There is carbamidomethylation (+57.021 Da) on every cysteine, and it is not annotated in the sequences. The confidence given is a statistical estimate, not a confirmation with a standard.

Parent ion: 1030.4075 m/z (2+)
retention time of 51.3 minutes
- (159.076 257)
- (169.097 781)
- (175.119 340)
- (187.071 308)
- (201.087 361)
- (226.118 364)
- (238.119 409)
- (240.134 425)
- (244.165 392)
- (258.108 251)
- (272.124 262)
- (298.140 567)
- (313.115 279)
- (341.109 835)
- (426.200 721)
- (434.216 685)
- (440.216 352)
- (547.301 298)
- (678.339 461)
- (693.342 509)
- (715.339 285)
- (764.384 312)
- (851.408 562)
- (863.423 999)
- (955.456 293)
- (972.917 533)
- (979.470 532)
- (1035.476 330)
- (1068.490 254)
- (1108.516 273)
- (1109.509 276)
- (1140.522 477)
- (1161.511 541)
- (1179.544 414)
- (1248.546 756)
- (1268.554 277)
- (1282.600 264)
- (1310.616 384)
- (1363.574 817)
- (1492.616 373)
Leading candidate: QNGGLEDSGS[Phospho]GDGQMLCVR
Confidence: fairly high
Other candidates: nothing close
Formula: C76H127N26O35PS2 | Calculated mass: 2058.8136 Da | Precursor mass error: -6.4 ppm | Cleavages seen: 6 of 18 | Protein: A-type voltage-gated potassium channel KCND1 (Kcnd1, Q03719) | Protein positions: 451-469 | Taxon: Mus musculus | Stretches of unproven order: Q1-S10, G11-D12, G13-Q14, C17-V18
Labelled peaks: y1 = 175.119; y3 = 434.216; y4 = 547.301; y5 = 678.339; y7 = 863.423; y9 = 1035.476; y11-H3PO4 = 1161.511; y12-H3PO4 = 1248.546; y13-H3PO4 = 1363.574; y14-H3PO4 = 1492.616

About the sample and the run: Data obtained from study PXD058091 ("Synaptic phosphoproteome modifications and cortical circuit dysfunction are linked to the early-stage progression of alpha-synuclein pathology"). Species of origin: Mus musculus. Proteins were digested with trypsin. Run on Orbitrap Fusion Lumos, fragmented with HCD.